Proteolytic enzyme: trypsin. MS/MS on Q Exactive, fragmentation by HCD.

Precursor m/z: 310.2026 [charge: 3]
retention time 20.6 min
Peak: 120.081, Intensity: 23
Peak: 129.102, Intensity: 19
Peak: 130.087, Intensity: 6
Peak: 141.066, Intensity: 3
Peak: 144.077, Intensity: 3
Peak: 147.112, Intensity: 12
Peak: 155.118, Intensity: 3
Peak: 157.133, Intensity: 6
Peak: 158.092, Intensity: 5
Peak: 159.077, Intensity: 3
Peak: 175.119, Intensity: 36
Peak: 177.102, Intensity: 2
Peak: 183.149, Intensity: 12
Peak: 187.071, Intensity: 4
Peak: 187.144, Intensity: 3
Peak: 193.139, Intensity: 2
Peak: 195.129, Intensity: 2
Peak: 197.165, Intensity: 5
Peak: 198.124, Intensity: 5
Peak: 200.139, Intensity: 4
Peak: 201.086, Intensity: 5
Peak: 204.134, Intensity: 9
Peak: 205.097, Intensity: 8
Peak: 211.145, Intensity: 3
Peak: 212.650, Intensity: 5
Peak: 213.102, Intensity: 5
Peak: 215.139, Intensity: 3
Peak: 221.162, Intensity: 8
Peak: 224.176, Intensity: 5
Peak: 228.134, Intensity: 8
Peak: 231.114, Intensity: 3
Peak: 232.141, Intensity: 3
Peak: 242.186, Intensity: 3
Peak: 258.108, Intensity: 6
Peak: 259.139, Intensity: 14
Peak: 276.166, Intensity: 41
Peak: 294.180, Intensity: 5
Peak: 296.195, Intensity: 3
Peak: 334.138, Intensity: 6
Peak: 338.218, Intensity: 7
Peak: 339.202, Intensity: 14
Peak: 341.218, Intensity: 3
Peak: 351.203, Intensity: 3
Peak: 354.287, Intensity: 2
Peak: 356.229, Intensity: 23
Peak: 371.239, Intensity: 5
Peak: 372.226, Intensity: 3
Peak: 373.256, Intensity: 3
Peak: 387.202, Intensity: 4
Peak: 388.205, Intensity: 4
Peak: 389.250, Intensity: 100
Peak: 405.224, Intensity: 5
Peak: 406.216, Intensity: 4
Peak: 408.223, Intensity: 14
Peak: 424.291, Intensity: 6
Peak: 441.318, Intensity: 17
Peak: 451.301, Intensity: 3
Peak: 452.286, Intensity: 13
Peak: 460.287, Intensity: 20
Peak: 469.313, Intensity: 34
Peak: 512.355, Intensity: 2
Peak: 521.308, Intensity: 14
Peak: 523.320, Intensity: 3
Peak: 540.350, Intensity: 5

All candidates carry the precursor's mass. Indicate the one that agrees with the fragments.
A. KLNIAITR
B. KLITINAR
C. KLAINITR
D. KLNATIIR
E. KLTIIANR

It is A, KLNIAITR.

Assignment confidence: confident, 99%
Ion assignments: y3 at 389.25; y2 at 276.17; y1 at 175.12; b4 at 469.31; b3 at 356.23; y4 at 460.29; a4 at 441.32; b3-NH3 at 339.20; y2-NH3 at 259.14; b4-NH3 at 452.29; int(LN) at 228.13; b3-H2O at 338.22; b2-H2O at 224.18; b5 at 540.35; y1-NH3 at 158.09; y3-H2O at 371.24; int(LN-CO) at 200.14; y3-NH3 at 372.23; int(IT) at 215.14; int(LNI) at 341.22; b5-NH3 at 523.32; int(IT-CO) at 187.14; b4-H2O at 451.30; b2 at 242.19; a5 at 512.36; y3^2 at 195.13